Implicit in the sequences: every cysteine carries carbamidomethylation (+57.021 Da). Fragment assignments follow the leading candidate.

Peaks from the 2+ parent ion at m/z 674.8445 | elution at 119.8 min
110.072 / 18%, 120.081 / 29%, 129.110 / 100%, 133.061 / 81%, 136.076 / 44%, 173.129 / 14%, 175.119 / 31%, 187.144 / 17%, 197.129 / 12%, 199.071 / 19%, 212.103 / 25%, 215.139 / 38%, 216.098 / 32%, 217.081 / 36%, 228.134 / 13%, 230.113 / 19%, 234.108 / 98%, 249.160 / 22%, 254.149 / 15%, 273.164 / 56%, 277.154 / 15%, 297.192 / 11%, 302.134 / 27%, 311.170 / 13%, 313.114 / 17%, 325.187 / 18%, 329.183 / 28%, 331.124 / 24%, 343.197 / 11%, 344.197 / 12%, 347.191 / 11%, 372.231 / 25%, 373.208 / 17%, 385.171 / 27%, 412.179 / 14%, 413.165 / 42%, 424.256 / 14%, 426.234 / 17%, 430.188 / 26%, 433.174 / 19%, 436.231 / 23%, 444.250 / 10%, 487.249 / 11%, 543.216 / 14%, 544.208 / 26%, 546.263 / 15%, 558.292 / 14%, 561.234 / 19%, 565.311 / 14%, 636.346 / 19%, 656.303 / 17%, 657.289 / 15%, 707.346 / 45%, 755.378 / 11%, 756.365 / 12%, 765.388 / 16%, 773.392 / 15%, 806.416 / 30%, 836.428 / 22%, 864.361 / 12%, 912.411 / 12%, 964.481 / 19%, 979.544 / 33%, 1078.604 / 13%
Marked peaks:
m/z 133.061: y1 +N
m/z 234.108: y2 +T
m/z 347.191: y3 +L
m/z 216.098: b2 +QS
m/z 331.124: b3 +D
m/z 430.188: b4 +V
m/z 561.234: b5 +M
m/z 773.392: b7 +IV
m/z 217.081: y2-NH3
m/z 329.183: y3-H2O
m/z 487.249: y5-H2O
m/z 558.292: y6-H2O
m/z 199.071: b2-NH3
m/z 313.114: b3-H2O
m/z 412.179: b4-H2O
m/z 413.165: b4-NH3
m/z 543.216: b5-H2O
m/z 544.208: b5-NH3
m/z 656.303: b6-H2O
m/z 657.289: b6-NH3
m/z 755.378: b7-H2O
m/z 756.365: b7-NH3
m/z 212.103: internal AGT-H2O
m/z 228.134: internal VAG
m/z 230.113: internal AGT
m/z 302.134: internal SDV
m/z 343.197: internal AGTL
m/z 344.197: internal VMI
m/z 373.208: internal GTLT
m/z 433.174: internal SDVM
Best match: QSDVMIVAGTLTN
Assignment confidence: 0.99
Elemental formula: C56H97N15O21S | Calculated monoisotopic mass: 1347.6704 Da | Mass error: +3.0 ppm | Matched intensity: 47% | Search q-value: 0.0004 | Source protein: NADH dehydrogenase [ubiquinone] iron-sulfur protein 7, mitochondrial (NDUFS7, O75251) | Position in protein: 116-128 | Protein's organism: Homo sapiens | Neutral mass: 1347.674 Da | Peptide ends: one end was not made by the enzyme

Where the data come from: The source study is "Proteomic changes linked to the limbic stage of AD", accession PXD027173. Sample from Homo sapiens. Sample details: material: brain tissue, entorhinal cortex; clinical group: Alzheimer's disease (Braak stage III-IV); extract: NAS-d3 chemical acetylation, unenriched peptides (global proteome and acetylome). Protease used: trypsin. Setup: Q Exactive HF, HCD.